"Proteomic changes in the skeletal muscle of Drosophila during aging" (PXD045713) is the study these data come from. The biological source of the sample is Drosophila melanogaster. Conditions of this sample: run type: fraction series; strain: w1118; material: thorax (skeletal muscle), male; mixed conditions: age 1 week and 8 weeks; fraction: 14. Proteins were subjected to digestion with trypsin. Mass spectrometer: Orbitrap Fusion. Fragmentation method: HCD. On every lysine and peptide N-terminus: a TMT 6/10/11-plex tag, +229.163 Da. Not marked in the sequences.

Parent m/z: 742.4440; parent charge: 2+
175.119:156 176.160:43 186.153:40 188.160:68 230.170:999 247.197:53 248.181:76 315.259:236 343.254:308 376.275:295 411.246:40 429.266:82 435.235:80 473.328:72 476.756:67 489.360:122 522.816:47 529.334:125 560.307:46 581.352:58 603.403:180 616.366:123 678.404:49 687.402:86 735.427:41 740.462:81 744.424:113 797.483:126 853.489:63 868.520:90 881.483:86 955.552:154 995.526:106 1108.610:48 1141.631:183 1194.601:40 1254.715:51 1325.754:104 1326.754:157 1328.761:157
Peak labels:
376.275  y1
489.360  y2
603.403  y3
740.462  y4
797.483  y5
868.520  y6
955.552  y7
1141.631  y8
343.254  b1
529.334  b2
616.366  b3
687.402  b4
744.424  b5
881.483  b6
995.526  b7
1108.610  b8
315.259  a1
853.489  a6
230.170  tag ion
Suggested sequence: IWSAGHNLK 0.99
Calculated mass: 1482.8713 Da
Protein match: Enoyl-CoA hydratase domain-containing protein 3, mitochondrial (Dmel\CG6984, Q7K1C3)
Organism: Drosophila melanogaster